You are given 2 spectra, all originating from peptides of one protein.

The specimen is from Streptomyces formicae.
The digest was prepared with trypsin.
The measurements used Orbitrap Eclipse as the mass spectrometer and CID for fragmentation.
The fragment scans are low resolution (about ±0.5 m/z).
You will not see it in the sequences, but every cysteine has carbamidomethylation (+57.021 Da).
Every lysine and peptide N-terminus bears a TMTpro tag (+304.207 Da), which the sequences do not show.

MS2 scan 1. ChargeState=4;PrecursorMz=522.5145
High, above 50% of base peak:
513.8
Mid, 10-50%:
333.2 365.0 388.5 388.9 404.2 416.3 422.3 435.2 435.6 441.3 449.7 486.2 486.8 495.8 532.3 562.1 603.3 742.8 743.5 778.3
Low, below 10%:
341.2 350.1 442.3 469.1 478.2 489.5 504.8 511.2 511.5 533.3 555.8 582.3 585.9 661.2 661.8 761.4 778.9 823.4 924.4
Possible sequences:
#1 HEQGAGHAATGYAQATGR	very strong, 99%
Ions assigned: 333.2 is y3 | 404.2 is y4 | 532.3 is y5 | 603.3 is y6 | 823.4 is y8 | 924.4 is y9 | 350.1 is b3²⁺ | 511.2 is b7²⁺ | 582.3 is b9²⁺ | 388.9 is b9³⁺ | 661.2 is b11²⁺ | 742.8 is b12²⁺ | 495.8 is b12³⁺ | 778.3 is b13²⁺ | 562.1 is b14³⁺ | 585.9 is b15³⁺ | 533.3 is y5 13C

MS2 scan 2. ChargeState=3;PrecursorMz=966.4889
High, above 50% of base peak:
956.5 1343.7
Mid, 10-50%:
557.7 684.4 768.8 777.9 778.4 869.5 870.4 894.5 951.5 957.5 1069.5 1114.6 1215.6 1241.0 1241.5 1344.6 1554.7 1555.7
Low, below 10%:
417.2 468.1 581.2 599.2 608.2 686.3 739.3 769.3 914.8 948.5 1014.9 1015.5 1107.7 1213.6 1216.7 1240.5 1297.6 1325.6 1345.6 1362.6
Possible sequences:
#1 DTYPLGYTQPEDGSLSPQQVIER	very strong, 99%
Ions assigned: 417.2 is y3 | 869.5 is y7 | 956.5 is y8 | 1069.5 is y9 | 1213.6 is y11 | 1554.7 is y14 | 777.9 is y14²⁺ | 1107.7 is y20²⁺ | 684.4 is b3 | 894.5 is b5 | 951.5 is b6 | 1114.6 is b7 | 557.7 is b7²⁺ | 1215.6 is b8 | 608.2 is b8²⁺ | 1343.7 is b9 | 914.8 is b14²⁺ | 1014.9 is b16²⁺ | 1241.0 is b20²⁺ | 1297.6 is b21²⁺ | 768.8 is y14-H2O²⁺ | 1325.6 is b9-H2O | 870.4 is y7 13C | 957.5 is y8 13C | 1216.7 is b8 13C | 1344.6 is b9 13C | 1555.7 is y14 13C

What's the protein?
Acetolactate synthase (KY5_5671, A0A291QG58).

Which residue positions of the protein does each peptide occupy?
HEQGAGHAATGYAQATGR (97-114), DTYPLGYTQPEDGSLSPQQVIER (404-426).

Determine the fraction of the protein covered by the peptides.
41 of 638 residues (6%).